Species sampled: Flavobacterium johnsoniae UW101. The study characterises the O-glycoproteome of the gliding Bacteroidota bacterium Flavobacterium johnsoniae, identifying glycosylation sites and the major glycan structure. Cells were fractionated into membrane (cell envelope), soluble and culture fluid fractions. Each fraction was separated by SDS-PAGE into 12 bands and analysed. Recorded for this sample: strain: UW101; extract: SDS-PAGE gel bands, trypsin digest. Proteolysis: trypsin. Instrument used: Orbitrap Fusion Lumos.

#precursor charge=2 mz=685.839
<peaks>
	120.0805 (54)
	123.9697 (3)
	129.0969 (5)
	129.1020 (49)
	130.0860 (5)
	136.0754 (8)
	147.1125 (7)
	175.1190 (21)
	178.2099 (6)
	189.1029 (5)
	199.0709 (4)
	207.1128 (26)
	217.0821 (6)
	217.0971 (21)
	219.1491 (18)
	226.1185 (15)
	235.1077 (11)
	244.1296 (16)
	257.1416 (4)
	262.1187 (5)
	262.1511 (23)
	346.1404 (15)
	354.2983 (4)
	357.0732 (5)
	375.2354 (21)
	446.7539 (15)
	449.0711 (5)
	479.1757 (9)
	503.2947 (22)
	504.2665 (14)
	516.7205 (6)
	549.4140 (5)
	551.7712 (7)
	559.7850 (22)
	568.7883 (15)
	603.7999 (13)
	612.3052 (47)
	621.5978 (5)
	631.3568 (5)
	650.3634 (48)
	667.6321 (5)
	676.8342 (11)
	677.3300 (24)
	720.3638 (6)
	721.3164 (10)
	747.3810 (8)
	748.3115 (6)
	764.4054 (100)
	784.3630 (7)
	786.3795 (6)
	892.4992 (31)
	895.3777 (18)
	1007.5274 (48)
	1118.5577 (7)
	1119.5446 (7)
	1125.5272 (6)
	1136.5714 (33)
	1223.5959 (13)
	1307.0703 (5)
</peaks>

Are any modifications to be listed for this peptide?
No modifications to list.

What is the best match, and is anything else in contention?
1. FSEDKNFQLSR [0.99]

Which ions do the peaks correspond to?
{"764.4054": "y6+", "120.0805": "imm F", "650.3634": "y5+", "1007.5274": "y8+", "612.3052": "y10++", "1136.5714": "y9+", "892.4992": "y7+", "207.1128": "a2+", "677.3300": "parent-NH3++", "262.1511": "y2+", "559.7850": "y9-H2O++", "503.2947": "y4+", "217.0971": "b2-H2O+", "375.2354": "y3+", "175.1190": "y1+", "244.1296": "int(DK)", "346.1404": "b3-H2O+", "446.7539": "y7++", "568.7883": "y9++", "504.2665": "y8++", "1223.5959": "y10+", "235.1077": "b2+", "676.8342": "parent-H2O++", "721.3164": "b6+", "479.1757": "b4+", "747.3810": "y6-NH3+", "1119.5446": "y9-NH3+", "1118.5577": "y9-H2O+", "217.0821": "int(SE)", "262.1187": "int(NF)", "199.0709": "int(SE-H2O)"}

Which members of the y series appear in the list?
y1, y2, y3, y4, y5, y6, y7, y8, y9 and y10.

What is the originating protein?
DUF4348 domain-containing protein (Fjoh_2932, A5FFR7), residues 37 to 47.

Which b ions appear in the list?
b2, b4 and b6.